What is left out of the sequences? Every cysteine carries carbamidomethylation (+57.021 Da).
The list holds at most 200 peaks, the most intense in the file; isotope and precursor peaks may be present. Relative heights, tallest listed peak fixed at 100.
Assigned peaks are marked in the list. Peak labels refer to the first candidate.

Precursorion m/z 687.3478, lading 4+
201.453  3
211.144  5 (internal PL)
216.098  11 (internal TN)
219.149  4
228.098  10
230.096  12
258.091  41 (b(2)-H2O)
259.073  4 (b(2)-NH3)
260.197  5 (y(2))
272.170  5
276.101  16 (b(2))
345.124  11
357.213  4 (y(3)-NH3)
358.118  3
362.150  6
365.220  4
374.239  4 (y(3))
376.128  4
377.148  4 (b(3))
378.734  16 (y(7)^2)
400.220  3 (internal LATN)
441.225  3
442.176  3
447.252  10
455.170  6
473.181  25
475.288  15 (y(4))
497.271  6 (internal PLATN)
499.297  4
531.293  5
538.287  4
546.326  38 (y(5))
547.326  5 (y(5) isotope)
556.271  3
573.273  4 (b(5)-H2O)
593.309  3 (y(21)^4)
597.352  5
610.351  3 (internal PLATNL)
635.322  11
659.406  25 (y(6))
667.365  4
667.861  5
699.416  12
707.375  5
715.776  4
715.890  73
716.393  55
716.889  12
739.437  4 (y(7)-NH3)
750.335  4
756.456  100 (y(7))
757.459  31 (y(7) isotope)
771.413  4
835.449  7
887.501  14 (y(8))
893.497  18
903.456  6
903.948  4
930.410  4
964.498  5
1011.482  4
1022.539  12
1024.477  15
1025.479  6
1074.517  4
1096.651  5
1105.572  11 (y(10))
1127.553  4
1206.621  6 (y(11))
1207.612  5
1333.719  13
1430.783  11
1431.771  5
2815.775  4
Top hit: M(+15.99)QTTIKENVDNLHTSMMPLATNLK 90%
Modified residues: oxidation on M1
Monoisotopic mass: 2745.3500 Da
Precursor mass error: +4.4 ppm
Explained intensity: 46%
Measured neutral mass: 2745.362 Da

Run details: The protease here was trypsin. MS/MS acquired on Q Exactive Plus.